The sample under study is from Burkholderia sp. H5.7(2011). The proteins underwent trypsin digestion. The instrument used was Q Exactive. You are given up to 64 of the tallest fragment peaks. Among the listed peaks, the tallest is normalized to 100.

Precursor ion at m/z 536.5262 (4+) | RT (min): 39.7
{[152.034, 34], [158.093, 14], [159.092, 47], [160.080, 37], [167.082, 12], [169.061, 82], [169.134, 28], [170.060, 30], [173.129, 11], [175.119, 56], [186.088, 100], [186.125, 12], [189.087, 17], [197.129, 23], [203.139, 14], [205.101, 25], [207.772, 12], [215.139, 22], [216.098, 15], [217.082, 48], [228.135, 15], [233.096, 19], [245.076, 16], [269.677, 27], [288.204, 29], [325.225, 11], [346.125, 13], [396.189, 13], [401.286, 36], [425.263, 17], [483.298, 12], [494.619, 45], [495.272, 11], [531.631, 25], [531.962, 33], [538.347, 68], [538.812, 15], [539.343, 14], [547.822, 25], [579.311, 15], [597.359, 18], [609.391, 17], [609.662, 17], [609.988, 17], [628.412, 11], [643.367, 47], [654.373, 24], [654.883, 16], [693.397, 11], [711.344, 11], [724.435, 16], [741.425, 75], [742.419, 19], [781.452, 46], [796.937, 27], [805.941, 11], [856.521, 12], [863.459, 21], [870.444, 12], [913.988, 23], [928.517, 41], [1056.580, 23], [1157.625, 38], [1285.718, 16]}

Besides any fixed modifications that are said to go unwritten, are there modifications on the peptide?
Negative.

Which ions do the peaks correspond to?
y_1 +R (175.119), y_2 +I (288.204), y_3 +I (401.286), y_4 +H (538.347), y_4++ (269.677), y_5 +W (724.435), y_6 +G (781.452), y_7 +F (928.517), y_8 +Q (1056.580), y_9 +T (1157.625), y_9++ (579.311), y_10 +K (1285.718), y_10++ (643.367), y_12++ +PV (741.425), y_12+++ (494.619), y_13++ +E (805.941), y_14++ +D (863.459), y_15++ +T (913.988), y_15+++ (609.662), b_2 +GQ (186.088), y_13-H2O++ (796.937), b_2-NH3 (169.061), a_2 (158.093), internal PV-CO (169.134), internal TD-CO (189.087), internal PV (197.129), internal MT-CO (205.101), internal TD (217.082), internal MT (233.096), internal DE (245.076), internal PVK (325.225), internal TDE (346.125), immonium W (159.092)

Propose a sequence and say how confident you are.
GQMTDEPVKTQFGWHIIR [99%]

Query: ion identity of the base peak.
m/z: 186.088 | Ion: b_2 | Description: the first 2 residues (GQ), charge 1+